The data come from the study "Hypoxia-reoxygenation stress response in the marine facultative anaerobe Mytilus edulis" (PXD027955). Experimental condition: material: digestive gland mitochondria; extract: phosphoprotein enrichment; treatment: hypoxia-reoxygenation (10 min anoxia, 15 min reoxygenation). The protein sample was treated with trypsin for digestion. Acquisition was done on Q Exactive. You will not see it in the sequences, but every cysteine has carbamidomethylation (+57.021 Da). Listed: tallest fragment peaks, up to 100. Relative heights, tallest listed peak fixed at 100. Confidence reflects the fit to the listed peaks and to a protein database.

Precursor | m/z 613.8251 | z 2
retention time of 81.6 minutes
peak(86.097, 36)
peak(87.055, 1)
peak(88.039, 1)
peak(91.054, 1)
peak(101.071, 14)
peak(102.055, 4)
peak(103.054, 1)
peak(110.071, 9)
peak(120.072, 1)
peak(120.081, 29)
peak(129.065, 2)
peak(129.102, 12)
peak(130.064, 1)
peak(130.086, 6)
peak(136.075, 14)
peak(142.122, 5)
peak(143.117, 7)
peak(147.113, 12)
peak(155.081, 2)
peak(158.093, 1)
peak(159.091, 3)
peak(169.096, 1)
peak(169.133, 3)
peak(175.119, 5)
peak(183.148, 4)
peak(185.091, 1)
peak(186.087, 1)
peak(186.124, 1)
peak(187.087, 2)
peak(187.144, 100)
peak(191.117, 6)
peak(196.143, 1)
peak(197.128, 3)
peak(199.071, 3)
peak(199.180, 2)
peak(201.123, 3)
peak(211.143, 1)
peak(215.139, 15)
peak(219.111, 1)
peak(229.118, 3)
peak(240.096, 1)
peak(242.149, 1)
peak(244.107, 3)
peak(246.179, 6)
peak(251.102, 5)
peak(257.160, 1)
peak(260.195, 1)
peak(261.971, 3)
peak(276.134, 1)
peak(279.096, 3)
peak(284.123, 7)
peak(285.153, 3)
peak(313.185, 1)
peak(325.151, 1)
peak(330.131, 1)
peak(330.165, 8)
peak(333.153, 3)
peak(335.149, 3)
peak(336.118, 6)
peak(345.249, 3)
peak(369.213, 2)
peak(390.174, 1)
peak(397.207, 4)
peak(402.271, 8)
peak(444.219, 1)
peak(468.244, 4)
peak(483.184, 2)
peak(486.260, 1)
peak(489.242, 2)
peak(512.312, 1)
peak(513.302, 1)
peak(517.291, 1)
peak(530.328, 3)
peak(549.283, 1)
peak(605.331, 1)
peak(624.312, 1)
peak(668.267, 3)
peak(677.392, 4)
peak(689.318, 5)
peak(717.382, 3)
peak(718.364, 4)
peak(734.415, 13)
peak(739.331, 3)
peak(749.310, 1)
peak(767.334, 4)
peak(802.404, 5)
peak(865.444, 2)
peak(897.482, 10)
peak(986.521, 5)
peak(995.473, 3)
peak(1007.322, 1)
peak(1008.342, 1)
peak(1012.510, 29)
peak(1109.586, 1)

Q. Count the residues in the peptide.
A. 11 residues.

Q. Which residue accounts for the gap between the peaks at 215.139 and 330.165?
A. A difference of 115.026 is observed; it matches aspartate (D), residue mass 115.027.

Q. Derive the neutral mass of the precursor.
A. (m/z − 1.00728) × 2 = 1225.636 Da.

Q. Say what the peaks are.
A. y1 147.113; y2 246.179; y3 345.249; y4 402.271; y5 530.328; y6 677.392; y7 734.415; y8 897.482; y9 1012.510; b2 215.139; b3 330.165; y1-H2O 129.102; y1-NH3 130.086; y5-NH3 513.302; y9-NH3 995.473; b2-H2O 197.128; a2 187.144; QG-CO internal 158.093; QG internal 186.087; ID-CO internal 201.123; ID internal 229.118; DY-CO internal 251.102; FQ internal 276.134; DY internal 279.096; QGV internal 285.153; GFQ internal 333.153; DYG internal 336.118; GFQG internal 390.174; DYGF internal 483.184; immonium L/I 86.097; immonium D 88.039; immonium Q 101.071; immonium F 120.081; immonium Y 136.075

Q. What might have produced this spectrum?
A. TIDYGFQGVVK
Confidence: 99%
Lower-ranked matches: n/a

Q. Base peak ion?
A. The peak at m/z 187.144 comes from a2, that is, the first 2 residues (TI), charge 1+, minus CO.

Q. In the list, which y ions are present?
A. y1, y2, y3, y4, y5, y6, y7, y8 and y9.

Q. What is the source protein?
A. Large ribosomal subunit protein uL3m (MEDL_61899, A0A8S3V8X9), residues 223 to 233.

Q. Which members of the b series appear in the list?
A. b2 and b3.